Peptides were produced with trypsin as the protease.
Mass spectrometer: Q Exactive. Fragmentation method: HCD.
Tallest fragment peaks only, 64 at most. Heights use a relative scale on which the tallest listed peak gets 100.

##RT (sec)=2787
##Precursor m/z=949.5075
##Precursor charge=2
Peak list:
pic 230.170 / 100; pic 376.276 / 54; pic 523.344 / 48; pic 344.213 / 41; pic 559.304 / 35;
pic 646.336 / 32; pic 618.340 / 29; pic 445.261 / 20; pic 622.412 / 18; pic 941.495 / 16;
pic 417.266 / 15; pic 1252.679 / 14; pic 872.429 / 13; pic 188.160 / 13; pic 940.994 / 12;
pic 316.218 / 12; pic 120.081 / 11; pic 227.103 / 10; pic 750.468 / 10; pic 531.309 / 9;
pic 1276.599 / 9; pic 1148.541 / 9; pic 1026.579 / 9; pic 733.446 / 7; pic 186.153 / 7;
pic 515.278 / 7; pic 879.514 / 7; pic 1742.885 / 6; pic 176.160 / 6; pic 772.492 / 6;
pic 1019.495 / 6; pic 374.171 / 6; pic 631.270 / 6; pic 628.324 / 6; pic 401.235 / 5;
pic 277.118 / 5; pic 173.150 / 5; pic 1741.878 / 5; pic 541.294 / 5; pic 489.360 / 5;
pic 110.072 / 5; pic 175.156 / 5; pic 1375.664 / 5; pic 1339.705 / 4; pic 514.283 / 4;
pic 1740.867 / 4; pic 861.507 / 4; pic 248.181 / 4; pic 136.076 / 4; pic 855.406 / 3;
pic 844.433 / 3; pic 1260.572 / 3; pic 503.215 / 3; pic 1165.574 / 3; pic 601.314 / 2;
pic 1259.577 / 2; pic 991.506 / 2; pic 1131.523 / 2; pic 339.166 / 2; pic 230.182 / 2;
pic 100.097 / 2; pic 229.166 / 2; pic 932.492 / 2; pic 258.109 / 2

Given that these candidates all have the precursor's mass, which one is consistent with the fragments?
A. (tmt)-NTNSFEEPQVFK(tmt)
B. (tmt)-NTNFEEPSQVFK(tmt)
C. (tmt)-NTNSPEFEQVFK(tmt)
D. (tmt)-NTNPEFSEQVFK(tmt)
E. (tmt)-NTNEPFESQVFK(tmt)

C, peptide (tmt)-NTNSPEFEQVFK(tmt). Matches among the b and y ions: 13 for A, 11 for B, 17 for C, 13 for D and 11 for E.

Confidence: 99%
Peak labels:
F immonium 120.081
int PE 227.103
whole tag 230.170
int EQ 258.109
int EF 277.118
a1+ 316.218
b1+ 344.213
int PEF 374.171
y1+ 376.276
a2+ 417.266
b2+ 445.261
int PEFE 503.215
y2+ 523.344
a3+ 531.309
b3-H2O+ 541.294
b3+ 559.304
a4+ 618.340
y3+ 622.412
b4-H2O+ 628.324
int PEFEQ 631.270
b4+ 646.336
y4-NH3+ 733.446
y4+ 750.468
a6+ 844.433
b6-NH3+ 855.406
y5-H2O+ 861.507
b6+ 872.429
y5+ 879.514
precursor-NH3++ 940.994
precursor-NH3++ isotope 941.495
a7+ 991.506
b7+ 1019.495
y6+ 1026.579
b8-NH3+ 1131.523
b8+ 1148.541
y8+ 1252.679
b9-NH3+ 1259.577
b9+ 1276.599
y9+ 1339.705
b10+ 1375.664